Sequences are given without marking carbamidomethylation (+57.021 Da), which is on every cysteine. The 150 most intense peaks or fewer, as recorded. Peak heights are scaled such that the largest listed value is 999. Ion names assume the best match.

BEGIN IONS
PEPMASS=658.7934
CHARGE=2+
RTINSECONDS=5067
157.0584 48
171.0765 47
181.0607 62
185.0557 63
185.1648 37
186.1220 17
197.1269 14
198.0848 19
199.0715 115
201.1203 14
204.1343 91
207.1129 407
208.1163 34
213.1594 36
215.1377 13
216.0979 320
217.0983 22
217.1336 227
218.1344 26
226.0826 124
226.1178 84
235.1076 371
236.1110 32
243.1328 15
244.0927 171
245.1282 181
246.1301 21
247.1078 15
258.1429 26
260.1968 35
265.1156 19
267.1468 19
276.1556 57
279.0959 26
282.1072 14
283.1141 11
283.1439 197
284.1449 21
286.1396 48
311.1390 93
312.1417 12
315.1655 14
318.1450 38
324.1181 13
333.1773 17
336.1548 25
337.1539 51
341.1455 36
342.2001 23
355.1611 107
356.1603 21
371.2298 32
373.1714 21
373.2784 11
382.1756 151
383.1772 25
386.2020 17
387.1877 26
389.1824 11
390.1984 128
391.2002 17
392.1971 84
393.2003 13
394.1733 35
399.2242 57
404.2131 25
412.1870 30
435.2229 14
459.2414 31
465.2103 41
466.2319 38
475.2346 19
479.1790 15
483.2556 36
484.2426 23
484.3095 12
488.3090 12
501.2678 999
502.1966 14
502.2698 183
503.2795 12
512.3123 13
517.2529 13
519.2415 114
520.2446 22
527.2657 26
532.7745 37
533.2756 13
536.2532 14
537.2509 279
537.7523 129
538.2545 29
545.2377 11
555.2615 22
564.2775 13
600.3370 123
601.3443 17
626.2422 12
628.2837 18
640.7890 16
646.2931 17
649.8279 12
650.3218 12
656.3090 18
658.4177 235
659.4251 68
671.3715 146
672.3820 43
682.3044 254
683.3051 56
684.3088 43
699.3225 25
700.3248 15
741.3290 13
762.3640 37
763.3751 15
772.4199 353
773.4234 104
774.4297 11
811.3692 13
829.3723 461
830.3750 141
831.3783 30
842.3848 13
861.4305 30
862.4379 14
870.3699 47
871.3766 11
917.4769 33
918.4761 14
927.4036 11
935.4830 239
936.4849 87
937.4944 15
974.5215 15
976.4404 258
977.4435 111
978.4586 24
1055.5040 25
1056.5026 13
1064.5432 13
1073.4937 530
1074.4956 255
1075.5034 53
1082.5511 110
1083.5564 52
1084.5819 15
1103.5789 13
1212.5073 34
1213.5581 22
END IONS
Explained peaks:
y2	204.1343
y3	333.1773
y4	390.1984
y5	519.2415
y6	682.3044
y7	829.3723
y8	976.4404
y9	1073.4937
y9^2+	537.2509
b2	244.0927
b3	341.1455
y2-H2O	186.1220
y3-H2O	315.1655
y4-NH3	373.1714
y7-H2O	811.3692
b2-H2O	226.0826
b3-NH3	324.1181
a2	216.0979
internal PFF	392.1971
internal YEGE	479.1790
internal PFFY	555.2615
internal PFFYEG	741.3290
y4 isotope	391.2002
internal PFF isotope	393.2003
y5 isotope	520.2446
y9^2+ isotope	537.7523
y9^2+ 2nd isotope	538.2545
y6 isotope	683.3051
y6 2nd isotope	684.3088
y7 isotope	830.3750
y7 2nd isotope	831.3783
y8 isotope	977.4435
y9 isotope	1074.4956
y9 2nd isotope	1075.5034
Candidates: {"NEPFFYEGEGK": 0.99}
Molecular formula: C61H81N13O20; Theoretical neutral mass: 1315.5721 Da; Intensity explained: 36%; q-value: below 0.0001; Protein: NADH-quinone oxidoreductase subunit C/D 1 (nuoC1, O66826); Residues: 498-508; Organism: Aquifex aeolicus; Neutral mass: 1315.572 Da
Probably co-isolated: AYFYTAVPQEK (2+), giving b2 235.1076, y2 276.1556, b3 382.1756, y3 404.2131, y4 501.2678, b4 545.2377, y5 600.3370, y6 671.3715, y7 772.4199, y8 935.4830, y9 1082.5511

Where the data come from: This one is from Aquifex aeolicus. Experimental condition: strain: VF5; material: cells; medium: SME mineral medium with thiosulfate under H2/CO2; time: late exponential phase; extract: total protein extract (5% SDS), S-Trap digestion. The proteins had been digested by trypsin. Data were collected with HCD fragmentation on Q Exactive.